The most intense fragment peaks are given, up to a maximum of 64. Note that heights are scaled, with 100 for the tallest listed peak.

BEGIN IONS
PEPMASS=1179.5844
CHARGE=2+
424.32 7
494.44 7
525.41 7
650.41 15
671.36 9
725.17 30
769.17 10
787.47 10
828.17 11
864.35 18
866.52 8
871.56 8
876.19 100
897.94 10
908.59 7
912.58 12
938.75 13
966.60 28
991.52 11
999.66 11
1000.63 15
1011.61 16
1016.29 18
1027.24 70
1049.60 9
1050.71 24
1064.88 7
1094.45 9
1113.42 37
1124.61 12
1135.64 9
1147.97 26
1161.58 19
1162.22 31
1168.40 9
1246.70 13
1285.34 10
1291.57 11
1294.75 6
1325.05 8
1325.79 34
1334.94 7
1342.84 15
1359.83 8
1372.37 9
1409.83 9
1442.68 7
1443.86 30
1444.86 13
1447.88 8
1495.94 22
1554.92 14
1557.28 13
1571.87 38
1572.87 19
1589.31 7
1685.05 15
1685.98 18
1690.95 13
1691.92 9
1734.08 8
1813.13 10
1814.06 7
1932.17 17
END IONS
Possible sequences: {"EGMEVQIQTYEGETIGVELPK(+8.01)": "90%"}
Modifications: a heavy SILAC label on K21
Elemental formula: C96[13C]6H164N22[15N]2O37S
Precursor error: -0.4 ppm
Matched intensity: 31%
Cleavages seen: 8 of 20
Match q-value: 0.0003
Peak identities: 494.44 -> y4, 650.41 -> y6, 787.47 -> b7, 999.66 -> b9-17, 1050.71 -> y10, 1161.58 -> b10-18, 1291.57 -> b11-17, 1325.79 -> y12-17, 1342.84 -> y12, 1443.86 -> y13, 1444.86 -> y13 isotope, 1554.92 -> y14-17, 1571.87 -> y14, 1572.87 -> y14 isotope, 1685.05 -> y15, 1685.98 -> y15 isotope, 1690.95 -> b15-18, 1813.13 -> y16, 1814.06 -> y16 isotope

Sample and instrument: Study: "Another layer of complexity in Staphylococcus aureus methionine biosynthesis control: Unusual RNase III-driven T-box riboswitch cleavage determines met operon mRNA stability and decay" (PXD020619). The analysed material came from Staphylococcus aureus subsp. aureus str. Newman. The sample: strain: Newman; material: cells; medium: chemically defined medium without methionine; treatment: methionine addition after methionine deprivation; dose: 10 mM methionine. Enzyme used for proteolysis: trypsin. The fragment scans are low resolution (about ±0.5 m/z).